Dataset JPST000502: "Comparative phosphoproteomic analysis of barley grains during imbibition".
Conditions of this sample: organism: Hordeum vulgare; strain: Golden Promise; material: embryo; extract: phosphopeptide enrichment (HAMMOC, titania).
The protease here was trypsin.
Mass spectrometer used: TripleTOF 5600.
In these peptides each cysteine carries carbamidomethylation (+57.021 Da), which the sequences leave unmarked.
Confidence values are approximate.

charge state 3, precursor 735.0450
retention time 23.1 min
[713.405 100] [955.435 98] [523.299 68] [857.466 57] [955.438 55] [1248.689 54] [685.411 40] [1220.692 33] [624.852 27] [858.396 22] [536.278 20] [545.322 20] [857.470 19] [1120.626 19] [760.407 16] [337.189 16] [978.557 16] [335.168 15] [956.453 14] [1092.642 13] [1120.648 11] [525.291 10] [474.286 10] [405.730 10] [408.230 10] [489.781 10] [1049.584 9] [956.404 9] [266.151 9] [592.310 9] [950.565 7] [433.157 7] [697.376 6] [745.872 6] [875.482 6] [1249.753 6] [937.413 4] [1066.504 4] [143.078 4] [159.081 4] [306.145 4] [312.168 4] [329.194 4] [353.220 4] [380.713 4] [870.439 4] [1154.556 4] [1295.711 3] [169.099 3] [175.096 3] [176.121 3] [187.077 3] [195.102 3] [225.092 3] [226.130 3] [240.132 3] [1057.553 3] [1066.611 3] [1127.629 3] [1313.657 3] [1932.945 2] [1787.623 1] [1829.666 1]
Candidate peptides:
* RFAVAPAPPAAAQPPAS[Phospho]PPPGR (99%)
Mods: phosphorylation on S17
Share of listed intensity explained: 65%
Cleavages seen: 11 of 21
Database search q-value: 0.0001
Peak assignments: 169.099 [internal-AP], 266.151 [internal-PAP], 312.168 [y3-NH3], 329.194 [y3], 337.189 [internal-APAP], 380.713 [y8-H3PO4++], 405.730 [b8++], 474.286 [b4], 489.781 [b10++], 523.299 [y5], 525.291 [b11++], 545.322 [b5], 592.310 [y6-H3PO4], 624.852 [b13++], 713.405 [b7], 745.872 [y15++], 760.407 [y8-H3PO4], 857.466 [y9-H3PO4], 858.396 [y8], 937.413 [y9-H2O], 950.565 [a10], 955.438 [y9], 978.557 [b10], 1049.584 [b11], 1120.626 [b12], 1154.556 [y11], 1220.692 [a13], 1248.689 [b13], 1295.711 [y14-H3PO4]